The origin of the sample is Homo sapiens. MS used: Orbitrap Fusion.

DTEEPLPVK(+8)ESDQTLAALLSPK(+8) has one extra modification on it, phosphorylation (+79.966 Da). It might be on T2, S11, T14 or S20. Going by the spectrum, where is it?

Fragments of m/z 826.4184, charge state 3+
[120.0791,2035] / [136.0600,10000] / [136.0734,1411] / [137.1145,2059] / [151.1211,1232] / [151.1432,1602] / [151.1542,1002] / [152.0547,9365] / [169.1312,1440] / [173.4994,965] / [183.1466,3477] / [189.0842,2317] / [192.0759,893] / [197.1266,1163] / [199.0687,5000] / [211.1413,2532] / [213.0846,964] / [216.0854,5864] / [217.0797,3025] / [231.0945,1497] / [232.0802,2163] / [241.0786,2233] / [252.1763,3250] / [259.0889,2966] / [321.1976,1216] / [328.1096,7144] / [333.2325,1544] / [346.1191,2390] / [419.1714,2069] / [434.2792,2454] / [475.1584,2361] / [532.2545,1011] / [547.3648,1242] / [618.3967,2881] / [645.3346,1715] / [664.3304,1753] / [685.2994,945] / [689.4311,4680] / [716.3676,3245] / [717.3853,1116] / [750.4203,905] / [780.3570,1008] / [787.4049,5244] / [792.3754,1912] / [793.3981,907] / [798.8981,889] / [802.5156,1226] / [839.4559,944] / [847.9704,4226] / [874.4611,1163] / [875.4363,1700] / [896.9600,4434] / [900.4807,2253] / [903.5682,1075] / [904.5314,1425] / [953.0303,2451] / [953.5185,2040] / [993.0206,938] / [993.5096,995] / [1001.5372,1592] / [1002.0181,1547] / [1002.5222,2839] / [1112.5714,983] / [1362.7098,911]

The modification is placed on S20, which gives DTEEPLPVK(+8)ESDQTLAALLS(ph)PK(+8). y6 at 716.3676, y7 at 787.4049 and y8 at 900.4807 can be matched with the modification on S20, but not with it on T14. The modification must be on S20, not on S11, to fit y6 at 716.3676, y7 at 787.4049 and y8 at 900.4807. Evidence: y6 at 716.3676, y7 at 787.4049 and y16^2 at 896.9600. Fits S20. Does not fit T2.

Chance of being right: 99%
Ion assignments:
252.1763  y2
419.1714  y3
532.2545  y4
645.3346  y5
716.3676  y6
787.4049  y7
900.4807  y8
1001.5372  y9
798.8981  y14^2
896.9600  y16^2
953.5185  y17^2
1002.0181  y18^2
217.0797  b2
346.1191  b3
475.1584  b4
685.2994  b6
137.1145  y1-H2O
321.1976  y3-H3PO4
434.2792  y4-H3PO4
547.3648  y5-H3PO4
618.3967  y6-H3PO4
689.4311  y7-H3PO4
802.5156  y8-H3PO4
903.5682  y9-H3PO4
1112.5714  y10-NH3
1362.7098  y13-H3PO4
847.9704  y16-H3PO4^2
904.5314  y17-H3PO4^2
953.0303  y18-H3PO4^2
993.0206  y18-H2O^2
993.5096  y18-NH3^2
199.0687  b2-H2O
328.1096  b3-H2O
780.3570  b14-H2O^2
189.0842  a2
169.1312  internal-PV-CO
183.1466  internal-PL-CO
197.1266  internal-PV
211.1413  internal-PL
213.0846  internal-TE-H2O
231.0945  internal-TE
241.0786  internal-EE-H2O
259.0889  internal-EE
333.2325  internal-PVK(+8)
664.3304  internal-PVK(+8)ESD
1002.5222  y18^2+i